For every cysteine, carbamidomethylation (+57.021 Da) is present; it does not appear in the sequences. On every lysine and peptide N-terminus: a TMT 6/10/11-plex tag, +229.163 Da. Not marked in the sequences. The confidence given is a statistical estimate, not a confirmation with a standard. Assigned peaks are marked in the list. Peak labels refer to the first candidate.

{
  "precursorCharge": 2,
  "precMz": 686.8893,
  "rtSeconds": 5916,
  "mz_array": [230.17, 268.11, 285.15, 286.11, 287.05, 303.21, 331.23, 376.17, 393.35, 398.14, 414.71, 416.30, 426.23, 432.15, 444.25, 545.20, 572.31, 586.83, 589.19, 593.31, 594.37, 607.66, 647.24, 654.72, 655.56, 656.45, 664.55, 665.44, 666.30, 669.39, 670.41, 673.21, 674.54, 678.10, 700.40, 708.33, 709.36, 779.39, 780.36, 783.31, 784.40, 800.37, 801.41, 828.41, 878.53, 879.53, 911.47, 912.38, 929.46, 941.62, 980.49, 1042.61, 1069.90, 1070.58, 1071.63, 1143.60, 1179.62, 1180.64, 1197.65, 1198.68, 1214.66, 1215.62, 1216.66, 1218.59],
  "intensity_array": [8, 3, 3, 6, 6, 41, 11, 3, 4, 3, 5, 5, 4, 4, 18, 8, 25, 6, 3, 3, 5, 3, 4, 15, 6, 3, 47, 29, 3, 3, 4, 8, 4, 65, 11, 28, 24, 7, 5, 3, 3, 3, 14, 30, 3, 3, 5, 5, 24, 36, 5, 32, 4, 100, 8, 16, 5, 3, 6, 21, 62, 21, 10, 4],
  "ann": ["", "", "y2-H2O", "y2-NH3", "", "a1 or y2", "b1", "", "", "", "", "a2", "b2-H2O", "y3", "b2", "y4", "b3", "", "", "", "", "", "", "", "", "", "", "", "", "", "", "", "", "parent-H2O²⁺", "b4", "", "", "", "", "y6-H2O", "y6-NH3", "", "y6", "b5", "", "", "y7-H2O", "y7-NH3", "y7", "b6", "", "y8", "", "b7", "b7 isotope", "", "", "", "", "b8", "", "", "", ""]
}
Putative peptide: TIQQQLEQR
Confidence: 99%
Modified residues: only the fixed ones; Calculated mass: 1371.7673 Da; Error: -2.4 ppm; Cleavages seen: 8 of 8; From protein: Inter alpha-trypsin inhibitor, heavy chain 4 (Itih4, F7EYF5); Residues: 552-560; Protein's organism: Rattus norvegicus; Precursor neutral mass: 1371.764 Da; Residues the ladder does not order: none

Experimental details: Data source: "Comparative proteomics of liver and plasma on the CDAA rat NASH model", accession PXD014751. Derived from Rattus norvegicus. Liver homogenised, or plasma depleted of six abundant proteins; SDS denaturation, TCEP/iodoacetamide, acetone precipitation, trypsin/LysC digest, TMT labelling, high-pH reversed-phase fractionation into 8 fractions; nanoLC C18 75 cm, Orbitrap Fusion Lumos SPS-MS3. Conditions of this sample: strain: Han Wistar (RjHan:WI); time: 12 weeks on diet; diet: CDAA and CSAA animals mixed in one TMT plex. The proteins had been digested by trypsin. Data were collected with CID fragmentation on Orbitrap Fusion Lumos. Low-resolution MS/MS; allow 0.5 m/z on fragment masses.